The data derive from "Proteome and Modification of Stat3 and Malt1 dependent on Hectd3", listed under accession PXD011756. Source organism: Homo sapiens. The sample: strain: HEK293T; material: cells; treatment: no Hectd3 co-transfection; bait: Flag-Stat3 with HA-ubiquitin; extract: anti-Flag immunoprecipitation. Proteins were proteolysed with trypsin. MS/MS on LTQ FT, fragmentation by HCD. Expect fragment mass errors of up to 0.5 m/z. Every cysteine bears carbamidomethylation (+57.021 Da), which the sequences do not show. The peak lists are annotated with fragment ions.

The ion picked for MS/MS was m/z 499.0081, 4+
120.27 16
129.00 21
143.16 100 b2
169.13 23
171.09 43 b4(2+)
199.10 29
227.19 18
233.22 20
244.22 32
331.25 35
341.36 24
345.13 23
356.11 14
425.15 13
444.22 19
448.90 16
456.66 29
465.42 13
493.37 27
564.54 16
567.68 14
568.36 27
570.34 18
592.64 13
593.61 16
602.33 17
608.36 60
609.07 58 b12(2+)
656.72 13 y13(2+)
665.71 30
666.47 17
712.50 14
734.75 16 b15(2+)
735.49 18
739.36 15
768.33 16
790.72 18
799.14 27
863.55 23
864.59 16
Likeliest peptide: AAPTEVLSM(+15.99)TAQPGPGHGKK (85%); anything else (15%)
Modified residues: oxidation on M9
Formula: C85H141N25O28S
Theoretical neutral mass: 1992.0099 Da
Error: -3.3 ppm
Taxon: Homo sapiens
Neutral mass: 1992.003 Da